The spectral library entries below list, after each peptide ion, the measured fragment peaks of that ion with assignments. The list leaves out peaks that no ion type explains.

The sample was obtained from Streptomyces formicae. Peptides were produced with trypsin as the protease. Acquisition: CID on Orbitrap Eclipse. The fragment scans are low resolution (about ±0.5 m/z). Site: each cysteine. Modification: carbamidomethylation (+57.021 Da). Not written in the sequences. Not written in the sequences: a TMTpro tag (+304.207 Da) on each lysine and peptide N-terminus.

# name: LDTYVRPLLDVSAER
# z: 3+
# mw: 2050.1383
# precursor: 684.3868
mz;relative abundance;Annotation
526.8;18;b6(2+)
533.3;57;b2
534.4;6;b2 isotope
543.3;5;y5-18
561.3;68;y5
562.2;12;y5 isotope
745.9;76;b10(2+)
759.9;100;y13(2+)
795.5;6;b11(2+)
797.5;9;b4
874.5;9;b13(2+)
939.0;33;b14(2+)
999.6;31;y9
1000.6;9;y9 isotope
1035.6;4;b6-17
Confidence: firm

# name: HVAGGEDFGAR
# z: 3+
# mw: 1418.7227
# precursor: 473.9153
mz;relative abundance;Annotation
221.6;16;b1(2+)
271.1;46;b2(2+)
303.1;6;y3
306.7;55;b3(2+)
335.2;16;b4(2+)
363.7;12;b5(2+)
414.2;6;a1
428.3;20;b6(2+)
440.2;9;y9(2+)
442.2;100;b1
443.3;12;b1 isotope
450.2;31;y4
451.1;7;y4 isotope
467.9;9;p-18(3+)
485.7;31;b7(2+)
489.7;6;y10(2+)
541.3;17;b2
559.2;4;b8(2+)
565.3;15;y5
587.8;4;b9(2+)
612.4;3;b3
694.3;7;y6
751.4;14;y7
752.3;5;y7 isotope
808.4;73;y8
809.3;20;y8 isotope
879.4;36;y9
880.4;14;y9 isotope
Confidence: firm

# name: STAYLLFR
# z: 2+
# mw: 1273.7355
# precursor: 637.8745
mz;relative abundance;Annotation
305.2;32;y2-17
364.3;12;a1
392.2;16;b1
418.3;18;y3-17
564.3;20;b3
628.8;72;p-18(2+)
711.4;12;y5
727.4;50;b4
840.5;100;b5
883.5;28;y7
953.5;80;b6
1100.6;61;b7
1101.5;10;b7 isotope
Confidence: firm

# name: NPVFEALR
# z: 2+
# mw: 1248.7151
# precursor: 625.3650
mz;relative abundance;Annotation
271.2;5;y2-17
359.2;34;y3
391.2;6;a1
419.2;70;b1
615.4;32;b3
762.4;16;b4
831.5;100;y7
832.4;15;y7 isotope
891.5;58;b5
945.5;12;b6-17
962.5;35;b6
963.5;5;b6 isotope
1075.6;36;b7
1076.6;5;b7 isotope
Confidence: firm